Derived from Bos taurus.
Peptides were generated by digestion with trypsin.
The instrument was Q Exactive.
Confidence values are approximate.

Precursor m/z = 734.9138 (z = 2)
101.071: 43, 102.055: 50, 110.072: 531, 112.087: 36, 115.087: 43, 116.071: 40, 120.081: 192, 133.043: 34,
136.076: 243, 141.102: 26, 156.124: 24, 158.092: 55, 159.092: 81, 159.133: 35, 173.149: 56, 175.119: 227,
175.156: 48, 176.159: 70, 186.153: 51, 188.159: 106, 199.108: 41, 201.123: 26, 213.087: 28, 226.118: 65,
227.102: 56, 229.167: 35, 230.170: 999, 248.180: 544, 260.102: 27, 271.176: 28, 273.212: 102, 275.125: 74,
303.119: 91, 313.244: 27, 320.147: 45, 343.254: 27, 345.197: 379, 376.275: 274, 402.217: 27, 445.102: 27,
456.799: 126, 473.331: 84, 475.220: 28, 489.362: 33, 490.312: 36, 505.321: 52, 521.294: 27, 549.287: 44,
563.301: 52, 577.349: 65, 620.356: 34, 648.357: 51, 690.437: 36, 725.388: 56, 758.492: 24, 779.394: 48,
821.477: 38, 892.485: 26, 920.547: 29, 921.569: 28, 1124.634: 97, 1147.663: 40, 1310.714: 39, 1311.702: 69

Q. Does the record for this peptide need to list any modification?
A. Yes. To report: a TMT 6/10/11-plex tag on the N-terminus, deamidation on N1 and a TMT 6/10/11-plex tag on K9.

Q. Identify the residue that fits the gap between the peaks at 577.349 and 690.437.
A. A difference of 113.088 is observed; it matches leucine or isoleucine (L/I), residue mass 113.084.

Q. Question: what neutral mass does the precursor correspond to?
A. 1467.813 Da, i.e. (m/z − 1.00728) × 2.

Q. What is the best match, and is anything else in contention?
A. [TMT6plex]-N[Deamidated]GFVMLSNK[TMT6plex]
Confidence: near certain, 99%

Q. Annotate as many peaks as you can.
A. 376.275 y_1; 490.312 y_2; 577.349 y_3; 690.437 y_4; 821.477 y_5; 920.547 y_6; 1124.634 y_8; 345.197 b_1; 402.217 b_2; 549.287 b_3; 648.357 b_4; 779.394 b_5; 892.485 b_6; 521.294 a_3; 620.356 a_4; 120.081 Imm-F; 230.170 cleaved tag

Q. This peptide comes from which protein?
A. Vitamin K-dependent protein S (PROS1, P07224), residues 188 to 196.